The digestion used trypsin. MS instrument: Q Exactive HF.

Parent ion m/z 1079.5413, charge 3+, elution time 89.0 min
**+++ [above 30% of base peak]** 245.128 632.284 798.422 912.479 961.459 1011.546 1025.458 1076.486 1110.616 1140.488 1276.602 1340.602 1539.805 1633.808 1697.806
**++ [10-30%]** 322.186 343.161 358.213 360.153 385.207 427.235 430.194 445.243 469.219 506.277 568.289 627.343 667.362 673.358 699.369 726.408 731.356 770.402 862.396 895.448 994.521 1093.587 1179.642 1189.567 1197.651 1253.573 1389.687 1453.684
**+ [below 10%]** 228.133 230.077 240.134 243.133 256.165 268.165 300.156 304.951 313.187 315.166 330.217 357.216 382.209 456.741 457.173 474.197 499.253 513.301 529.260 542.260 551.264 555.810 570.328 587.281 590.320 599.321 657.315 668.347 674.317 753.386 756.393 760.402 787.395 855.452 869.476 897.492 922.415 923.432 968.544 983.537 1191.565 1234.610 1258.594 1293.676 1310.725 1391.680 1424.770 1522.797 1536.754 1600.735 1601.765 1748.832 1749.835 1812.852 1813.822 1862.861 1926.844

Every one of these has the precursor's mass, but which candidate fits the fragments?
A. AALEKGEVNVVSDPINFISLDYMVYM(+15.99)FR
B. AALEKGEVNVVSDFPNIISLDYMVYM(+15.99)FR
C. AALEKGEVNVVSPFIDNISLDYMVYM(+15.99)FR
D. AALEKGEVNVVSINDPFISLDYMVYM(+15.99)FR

The answer is D. Count the b and y ions that match: 26 for A, 24 for B, 24 for C and 32 for D.

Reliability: 0.99
Assigned peaks:
m/z 228.133: int(IN)
m/z 230.077: int(ND)
m/z 243.133: int(LE)
m/z 245.128: int(PF)
m/z 256.165: b3
m/z 313.187: int(VNV)
m/z 315.166: int(EKG)
m/z 322.186: y2
m/z 343.161: int(EVN)
m/z 357.216: a4
m/z 358.213: int(PFI)
m/z 360.153: int(DPF)
m/z 385.207: b4
m/z 430.194: int(SIND)
m/z 445.243: int(PFIS)
m/z 456.741: b9++
m/z 469.219: y3
m/z 474.197: int(NDPF)
m/z 506.277: b10++
m/z 513.301: b5
m/z 555.810: b11++
m/z 568.289: y4-CH4SO
m/z 570.328: b6
m/z 590.320: b12-H2O++
m/z 599.321: b12++
m/z 632.284: y4
m/z 673.358: int(PFISLD)
m/z 699.369: b7
m/z 731.356: y5
m/z 770.402: b15++
m/z 798.422: b8
m/z 862.396: y6
m/z 895.448: b9-NH3
m/z 912.479: b9
m/z 961.459: y7-CH4SO
m/z 994.521: b10-NH3
m/z 1011.546: b10
m/z 1025.458: y7
m/z 1076.486: y8-CH4SO
m/z 1093.587: b11-NH3
m/z 1110.616: b11
m/z 1140.488: y8
m/z 1179.642: b12-H2O
m/z 1189.567: y9-CH4SO
m/z 1197.651: b12
m/z 1253.573: y9
m/z 1276.602: y10-CH4SO
m/z 1310.725: b13
m/z 1340.602: y10
m/z 1389.687: y11-CH4SO
m/z 1424.770: b14
m/z 1453.684: y11
m/z 1522.797: b15-NH3
m/z 1536.754: y12-CH4SO
m/z 1539.805: b15
m/z 1600.735: y12
m/z 1633.808: y13-CH4SO
m/z 1697.806: y13
m/z 1748.832: y14-CH4SO
m/z 1749.835: y14-CH4SO isotope
m/z 1812.852: y14
m/z 1926.844: y15